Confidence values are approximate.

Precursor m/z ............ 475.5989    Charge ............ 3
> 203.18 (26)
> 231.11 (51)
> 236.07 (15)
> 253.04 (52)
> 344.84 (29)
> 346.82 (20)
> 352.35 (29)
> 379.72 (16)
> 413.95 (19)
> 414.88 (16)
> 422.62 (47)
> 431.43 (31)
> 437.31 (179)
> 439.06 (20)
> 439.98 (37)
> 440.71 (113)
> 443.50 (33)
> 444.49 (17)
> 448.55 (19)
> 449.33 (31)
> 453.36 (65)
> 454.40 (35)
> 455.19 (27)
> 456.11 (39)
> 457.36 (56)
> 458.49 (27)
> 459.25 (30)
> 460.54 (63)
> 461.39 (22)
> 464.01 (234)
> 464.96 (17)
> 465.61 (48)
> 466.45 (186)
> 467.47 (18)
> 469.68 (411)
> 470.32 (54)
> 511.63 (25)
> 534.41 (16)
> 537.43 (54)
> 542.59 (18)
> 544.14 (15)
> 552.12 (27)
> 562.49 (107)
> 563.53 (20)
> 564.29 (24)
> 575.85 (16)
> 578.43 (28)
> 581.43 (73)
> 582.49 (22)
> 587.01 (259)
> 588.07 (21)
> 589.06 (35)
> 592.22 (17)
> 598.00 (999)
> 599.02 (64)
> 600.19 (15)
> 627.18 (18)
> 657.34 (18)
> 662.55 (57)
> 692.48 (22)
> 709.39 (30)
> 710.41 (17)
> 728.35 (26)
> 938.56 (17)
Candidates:
1. DHVK[Label:13C(6)15N(2)]EVQQLQGK[Label:13C(6)15N(2)] (confidence 99%)
Modified residues: a heavy SILAC label on K4 and a heavy SILAC label on K12 | Calculated mass: 1423.7754 Da | Error: -0.4 ppm | Backbone bonds with an ion: 6 of 11 | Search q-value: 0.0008 | Taxon: Mus musculus | Neutral mass: 1423.775 Da
Ions assigned: b2 at 253.04 | b3 at 352.35 | y11^3 at 437.31 | y4 at 453.36 | b4-H2O at 470.32 | y9^2 at 537.43 | y5 at 581.43 | y5 M+1 at 582.49 | y10^2 at 587.01 | y6 at 709.39 | y6 M+1 at 710.41

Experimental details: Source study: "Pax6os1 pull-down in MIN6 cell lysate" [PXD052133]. Organism: Mus musculus. Sample details: strain: MIN6; material: cell lysate; treatment: RNA pull-down; bait: Pax6os1 (heavy) mixed with Slc16a1 3' UTR control (light). enzyme=trypsin. Which instrument and fragmentation? Orbitrap Fusion and CID. Expect fragment mass errors of up to 0.5 m/z.